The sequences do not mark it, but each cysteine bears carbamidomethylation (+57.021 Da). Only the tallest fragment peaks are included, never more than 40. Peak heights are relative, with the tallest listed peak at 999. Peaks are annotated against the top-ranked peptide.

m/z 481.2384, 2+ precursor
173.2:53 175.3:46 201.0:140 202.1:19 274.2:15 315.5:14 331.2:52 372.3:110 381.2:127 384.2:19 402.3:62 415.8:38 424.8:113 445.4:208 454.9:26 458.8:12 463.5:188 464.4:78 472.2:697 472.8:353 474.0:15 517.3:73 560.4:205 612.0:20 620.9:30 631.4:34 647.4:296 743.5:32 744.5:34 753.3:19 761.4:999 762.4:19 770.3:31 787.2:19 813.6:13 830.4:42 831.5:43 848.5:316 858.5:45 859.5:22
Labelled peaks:
173.2 → a2
175.3 → y1
201.0 → b2
331.2 → y3
372.3 → y7-H2O++
381.2 → y7++
402.3 → b4
415.8 → y8-H2O++
424.8 → y8++
445.4 → y4
472.2 → precursor-H2O++
517.3 → b5
560.4 → y5
631.4 → b6
647.4 → y6
743.5 → y7-H2O
744.5 → y7-NH3
761.4 → y7
762.4 → y7 isotope
830.4 → y8-H2O
831.5 → y8-NH3
848.5 → y8
Rank 1: ISNSDNGVR (99%)
Modifications: none; Elemental formula: C37H64N14O16; Calculated mass: 960.4625 Da; Precursor error: -0.2 ppm; Cleavages seen: 7 of 8; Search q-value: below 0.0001; Precursor neutral mass: 960.462 Da; Residues whose order the peaks leave open: G7-V8

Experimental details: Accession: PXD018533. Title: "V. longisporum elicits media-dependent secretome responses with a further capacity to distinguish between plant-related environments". The sample comes from Verticillium longisporum. Conditions of this sample: strain: Vl43; material: culture supernatant (exoproteome); medium: simulated xylem medium; time: 4 days in test medium after 4 days pre-culture. Proteolysis was carried out with trypsin. Mass spectrometer: LTQ Orbitrap Velos. Fragmentation method: CID. Fragments were measured at unit resolution, so match them within 0.5 m/z.